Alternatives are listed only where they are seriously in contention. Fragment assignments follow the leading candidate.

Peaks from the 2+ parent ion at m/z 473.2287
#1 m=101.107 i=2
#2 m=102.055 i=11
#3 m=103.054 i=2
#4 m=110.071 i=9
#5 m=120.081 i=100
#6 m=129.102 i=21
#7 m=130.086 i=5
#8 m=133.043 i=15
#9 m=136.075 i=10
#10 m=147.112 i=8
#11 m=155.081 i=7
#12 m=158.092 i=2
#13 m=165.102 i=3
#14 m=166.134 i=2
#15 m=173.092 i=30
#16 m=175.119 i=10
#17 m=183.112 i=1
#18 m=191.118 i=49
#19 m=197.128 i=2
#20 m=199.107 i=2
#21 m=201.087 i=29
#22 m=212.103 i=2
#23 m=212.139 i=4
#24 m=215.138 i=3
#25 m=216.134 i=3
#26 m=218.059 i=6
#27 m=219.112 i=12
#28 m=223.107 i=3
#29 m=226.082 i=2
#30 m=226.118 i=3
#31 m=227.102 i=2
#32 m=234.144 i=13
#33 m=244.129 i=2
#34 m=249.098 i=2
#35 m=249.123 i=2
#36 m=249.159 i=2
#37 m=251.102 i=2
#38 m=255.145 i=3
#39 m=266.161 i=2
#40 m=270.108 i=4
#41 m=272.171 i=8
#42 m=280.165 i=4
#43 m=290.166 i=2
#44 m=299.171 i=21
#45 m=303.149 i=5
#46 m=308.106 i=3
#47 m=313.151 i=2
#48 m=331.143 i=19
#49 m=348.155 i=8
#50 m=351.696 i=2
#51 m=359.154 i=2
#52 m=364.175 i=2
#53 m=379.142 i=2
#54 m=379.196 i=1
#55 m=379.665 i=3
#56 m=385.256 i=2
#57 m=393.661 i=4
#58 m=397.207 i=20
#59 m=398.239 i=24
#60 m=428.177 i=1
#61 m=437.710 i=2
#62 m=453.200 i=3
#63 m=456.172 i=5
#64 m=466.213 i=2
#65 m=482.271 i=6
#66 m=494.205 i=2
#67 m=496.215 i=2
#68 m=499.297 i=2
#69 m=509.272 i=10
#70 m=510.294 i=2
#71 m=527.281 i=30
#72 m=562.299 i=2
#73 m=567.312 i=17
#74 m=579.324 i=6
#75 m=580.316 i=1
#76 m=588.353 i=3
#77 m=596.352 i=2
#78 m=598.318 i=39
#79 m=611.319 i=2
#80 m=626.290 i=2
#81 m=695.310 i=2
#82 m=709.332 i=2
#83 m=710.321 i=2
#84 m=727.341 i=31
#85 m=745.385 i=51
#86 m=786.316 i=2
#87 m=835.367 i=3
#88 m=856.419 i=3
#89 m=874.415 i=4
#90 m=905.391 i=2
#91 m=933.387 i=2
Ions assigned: y_1 = 147.112 | y_2 = 234.144 | y_3 = 397.207 | y_4 = 510.294 | y_5 = 567.312 | y_6 = 727.341 | y_6^2+ = 364.175 | y_7 = 874.415 | y_7^2+ = 437.710 | b_2 = 219.112 | b_3 = 379.142 | y_1-H2O = 129.102 | y_1-NH3 = 130.086 | y_2-H2O = 216.134 | y_3-H2O = 379.196 | y_6-H2O = 709.332 | y_6-NH3 = 710.321 | a_2 = 191.118 | int. C(cam)GI = 331.143 | int. C(cam)GIY = 494.205 | imm. K = 101.107 | imm. F = 120.081 | imm. C(cam) = 133.043 | imm. Y = 136.075
Peptide: AFC(cam)GIYSK, secure
PTMs: carbamidomethylation on C3 | Formula: C43H64N10O12S | Mass error: +0.3 ppm | Share of listed intensity explained: 45% | Backbone bonds with an ion: 7 of 7 | Source protein: DDB1- and CUL4-associated factor 11 (DCAF11, Q8TEB1) | Protein's organism: Homo sapiens | Observed mass: 944.443 Da

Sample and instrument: The material is from Homo sapiens. Sample conditions: material: right atrium biopsy; clinical group: mitral valve regurgitation; fraction: 8. The proteins had been digested by trypsin. MS2 spectra: HCD, acquired on Q Exactive.